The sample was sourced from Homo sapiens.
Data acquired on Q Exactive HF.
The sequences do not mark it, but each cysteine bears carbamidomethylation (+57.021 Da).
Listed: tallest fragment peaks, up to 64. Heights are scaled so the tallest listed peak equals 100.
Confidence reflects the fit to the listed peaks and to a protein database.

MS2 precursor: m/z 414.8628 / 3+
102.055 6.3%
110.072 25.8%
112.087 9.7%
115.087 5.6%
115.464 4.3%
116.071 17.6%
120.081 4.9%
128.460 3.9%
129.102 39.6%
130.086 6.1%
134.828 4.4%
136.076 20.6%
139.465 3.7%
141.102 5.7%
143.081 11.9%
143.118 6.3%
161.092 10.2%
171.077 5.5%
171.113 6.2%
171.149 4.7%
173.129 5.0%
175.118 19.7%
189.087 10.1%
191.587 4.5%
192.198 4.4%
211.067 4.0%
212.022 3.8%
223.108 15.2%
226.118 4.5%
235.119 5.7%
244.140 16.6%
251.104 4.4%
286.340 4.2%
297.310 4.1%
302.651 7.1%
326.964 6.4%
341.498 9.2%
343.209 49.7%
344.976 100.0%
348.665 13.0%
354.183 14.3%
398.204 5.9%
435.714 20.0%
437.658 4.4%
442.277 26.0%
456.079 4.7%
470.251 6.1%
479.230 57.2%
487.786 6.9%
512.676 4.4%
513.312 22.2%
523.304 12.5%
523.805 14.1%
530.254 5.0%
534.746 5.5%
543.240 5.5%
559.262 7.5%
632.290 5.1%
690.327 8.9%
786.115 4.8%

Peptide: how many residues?
The peptide is 11 residues long.

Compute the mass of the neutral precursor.
It is 1241.567 Da, since (m/z − 1.00728) × 3 gives that value.

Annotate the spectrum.
y3-H3PO4 343.209
y4-H3PO4 442.277
y5-H3PO4 513.312
y1 175.118
y2-H3PO4 244.140
a2 189.087
imm R-NH3 112.087
imm E 102.055
b10++ 534.746
b5-H2O 543.240
b6 632.290

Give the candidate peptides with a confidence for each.
SEKDTAAVVS[Phospho]R
P(correct): 0.99

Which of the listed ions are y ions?
y1.